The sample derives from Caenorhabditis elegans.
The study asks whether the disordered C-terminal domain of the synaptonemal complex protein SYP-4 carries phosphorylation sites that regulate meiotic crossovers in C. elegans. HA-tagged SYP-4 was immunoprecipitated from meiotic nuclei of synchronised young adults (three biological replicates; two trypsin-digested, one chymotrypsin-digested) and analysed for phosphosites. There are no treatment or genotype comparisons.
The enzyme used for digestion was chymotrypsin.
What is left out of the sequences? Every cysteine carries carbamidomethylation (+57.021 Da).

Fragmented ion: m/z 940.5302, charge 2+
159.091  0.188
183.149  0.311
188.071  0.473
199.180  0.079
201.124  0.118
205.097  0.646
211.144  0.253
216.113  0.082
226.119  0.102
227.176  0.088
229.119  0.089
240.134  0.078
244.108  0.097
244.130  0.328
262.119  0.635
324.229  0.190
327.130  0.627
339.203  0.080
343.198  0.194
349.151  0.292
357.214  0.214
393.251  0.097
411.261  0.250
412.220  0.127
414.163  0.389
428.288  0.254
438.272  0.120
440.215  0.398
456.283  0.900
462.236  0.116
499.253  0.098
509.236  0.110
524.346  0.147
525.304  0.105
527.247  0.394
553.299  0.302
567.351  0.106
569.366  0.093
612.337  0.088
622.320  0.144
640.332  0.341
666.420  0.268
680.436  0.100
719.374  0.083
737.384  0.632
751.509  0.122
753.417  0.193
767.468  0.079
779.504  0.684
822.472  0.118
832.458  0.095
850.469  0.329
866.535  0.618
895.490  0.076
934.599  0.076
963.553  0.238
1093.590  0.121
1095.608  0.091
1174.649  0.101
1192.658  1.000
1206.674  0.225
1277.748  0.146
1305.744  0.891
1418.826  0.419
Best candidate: KDIVPILSPNDLIISGW (0.99)
Modifications: none | Theoretical neutral mass: 1879.0455 Da | Backbone bonds with an ion: 12 of 16 | Protein: Inositol-3-phosphate synthase (inos-1, G5ED01) | Species: Caenorhabditis elegans | Observed mass: 1879.046 Da
Peak assignments:
1192.658	b11+
456.283	b4+
1305.744	b12+
779.504	b7+
205.097	y1+
262.119	y2+
327.130	int(PND)
866.535	b8+
1418.826	b13+
440.215	int(PNDL)
414.163	int(SPND)
244.130	b2+
183.149	int(PI-CO)
553.299	int(PNDLI)
349.151	y3+
666.420	b6+
428.288	a4+
211.144	int(PI)
411.261	int(PILS)
357.214	b3+
324.229	int(PIL)
159.091	imm W
1277.748	a12+
412.220	int(LSPN)
751.509	a7+
438.272	b4-H2O+
201.124	int(LS)
462.236	y4+
226.119	b2-H2O+
1174.649	b11-H2O+
244.108	y2-H2O+
229.119	int(DI)
227.176	int(IL)
339.203	b3-H2O+
199.180	int(IL-CO)